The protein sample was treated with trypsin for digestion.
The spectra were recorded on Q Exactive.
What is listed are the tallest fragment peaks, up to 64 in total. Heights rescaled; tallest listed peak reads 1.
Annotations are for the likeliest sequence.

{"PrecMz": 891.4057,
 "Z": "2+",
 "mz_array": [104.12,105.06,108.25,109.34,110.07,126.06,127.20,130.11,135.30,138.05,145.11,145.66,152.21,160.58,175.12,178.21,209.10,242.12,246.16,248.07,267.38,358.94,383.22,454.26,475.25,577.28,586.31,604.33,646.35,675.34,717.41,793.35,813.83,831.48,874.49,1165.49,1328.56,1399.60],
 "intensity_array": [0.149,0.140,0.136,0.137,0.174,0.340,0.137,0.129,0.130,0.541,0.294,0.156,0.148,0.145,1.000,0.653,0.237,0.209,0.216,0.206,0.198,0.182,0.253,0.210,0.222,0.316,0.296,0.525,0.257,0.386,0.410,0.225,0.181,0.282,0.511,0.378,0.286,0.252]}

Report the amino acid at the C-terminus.
Residue: arginine (R).

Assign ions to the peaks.
175.12 y1+ +R, 577.28 y5+, 793.35 y7+ +SE, 1165.49 y10+ +GWE, 1328.56 y11+ +Y, 1399.60 y12+ +A, 246.16 b1+ +(itraq4)-T, 383.22 b2+ +H, 454.26 b3+ +A, 110.07 imm H, 145.11 tag ion

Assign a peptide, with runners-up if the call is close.
(itraq4)-THAYGWESEAAMER
Posterior probability: 0.99

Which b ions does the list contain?
b1, b2 and b3.

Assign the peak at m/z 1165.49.
m/z: 1165.49 | Ion: y10+ | Description: the last 10 residues (GWESEAAMER), charge 1+